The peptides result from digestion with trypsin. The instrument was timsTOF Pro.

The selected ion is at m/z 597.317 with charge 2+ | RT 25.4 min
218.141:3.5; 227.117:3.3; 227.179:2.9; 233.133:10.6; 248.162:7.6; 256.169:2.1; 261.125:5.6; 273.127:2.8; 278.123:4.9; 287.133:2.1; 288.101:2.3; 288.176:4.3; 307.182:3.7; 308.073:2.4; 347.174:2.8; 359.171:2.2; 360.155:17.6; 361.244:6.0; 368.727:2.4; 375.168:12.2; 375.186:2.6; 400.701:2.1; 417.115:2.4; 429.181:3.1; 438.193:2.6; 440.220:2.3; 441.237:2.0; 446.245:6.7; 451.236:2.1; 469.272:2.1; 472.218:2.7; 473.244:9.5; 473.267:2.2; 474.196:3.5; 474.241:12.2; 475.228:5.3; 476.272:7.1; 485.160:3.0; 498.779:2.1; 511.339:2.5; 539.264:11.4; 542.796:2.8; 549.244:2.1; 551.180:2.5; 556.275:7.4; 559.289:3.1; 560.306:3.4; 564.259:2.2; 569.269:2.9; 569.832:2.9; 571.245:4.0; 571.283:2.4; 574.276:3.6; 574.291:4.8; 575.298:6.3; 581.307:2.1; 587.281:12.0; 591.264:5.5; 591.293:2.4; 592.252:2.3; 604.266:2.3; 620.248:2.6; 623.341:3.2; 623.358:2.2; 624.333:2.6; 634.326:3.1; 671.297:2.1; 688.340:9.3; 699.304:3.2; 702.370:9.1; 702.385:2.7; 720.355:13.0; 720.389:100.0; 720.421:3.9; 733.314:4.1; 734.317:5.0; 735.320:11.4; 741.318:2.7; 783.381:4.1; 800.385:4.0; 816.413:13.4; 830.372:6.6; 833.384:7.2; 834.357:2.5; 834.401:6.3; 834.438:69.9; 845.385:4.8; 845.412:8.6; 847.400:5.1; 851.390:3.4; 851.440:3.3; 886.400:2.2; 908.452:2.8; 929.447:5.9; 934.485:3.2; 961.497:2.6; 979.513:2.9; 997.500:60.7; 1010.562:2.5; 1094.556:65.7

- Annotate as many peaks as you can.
  y2 at 248.162; int(PY) at 261.125; int(NPF) at 359.171; int(PFD) at 360.155; y3 at 361.244; int(PYN) at 375.168; int(PYNP) at 472.218; int(NPFD) at 474.196; b4 at 474.241; y4 at 476.272; y9-17^2 at 539.264; b5 at 571.283; int(PFDLT) at 574.291; y5 at 623.341; y6-18 at 702.385; y6 at 720.389; int(PYNPFD) at 734.317; b7 at 833.384; y7 at 834.438; b8-17 at 929.447; y8 at 997.500; y9 at 1094.556

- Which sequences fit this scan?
  VPYNPFDLTK
Certainty: secure
Other possibilities: none close

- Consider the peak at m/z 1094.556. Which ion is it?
  The identity of the m/z 1094.556 peak is y9: the last 9 residues (PYNPFDLTK), charge 1+.